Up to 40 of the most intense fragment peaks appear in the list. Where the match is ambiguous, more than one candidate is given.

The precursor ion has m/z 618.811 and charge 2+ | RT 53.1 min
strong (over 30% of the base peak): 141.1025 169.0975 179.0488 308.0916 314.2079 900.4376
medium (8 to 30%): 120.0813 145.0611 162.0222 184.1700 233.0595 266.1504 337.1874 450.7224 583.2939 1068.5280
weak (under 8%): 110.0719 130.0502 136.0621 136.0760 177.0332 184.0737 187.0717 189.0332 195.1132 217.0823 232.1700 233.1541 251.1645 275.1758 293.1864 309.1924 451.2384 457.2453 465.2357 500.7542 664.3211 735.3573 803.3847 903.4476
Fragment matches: 803.3847 = y7, 900.4376 = y8, 450.7224 = y8^2+, 1068.5280 = y10, 583.2939 = y11^2+, 169.0975 = b2, 266.1504 = b3, 337.1874 = b4, 500.7542 = b10^2+, 141.1025 = a2, 309.1924 = a4, 664.3211 = int(PPFQGH), 110.0719 = immonium H, 120.0813 = immonium F
Possible sequences:
1. APPAPPFQGHAF	firm, 99%
Modified residues: none; Elemental formula: C60H81N15O14; Calculated monoisotopic mass: 1235.6087 Da; Intensity explained: 41%; Cleavages seen: 6 of 11; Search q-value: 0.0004; Source protein: Protein numb homolog (Numb, Q9QZS3); Protein positions: 478-489; Organism: Mus musculus; Precursor neutral mass: 1235.607 Da; Residues the ladder does not order: P6-H10, A11-F12

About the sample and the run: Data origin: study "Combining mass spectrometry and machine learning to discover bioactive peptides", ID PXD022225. Species sampled: Mus musculus. The peptides were not produced by a protease digestion step. These are HCD spectra.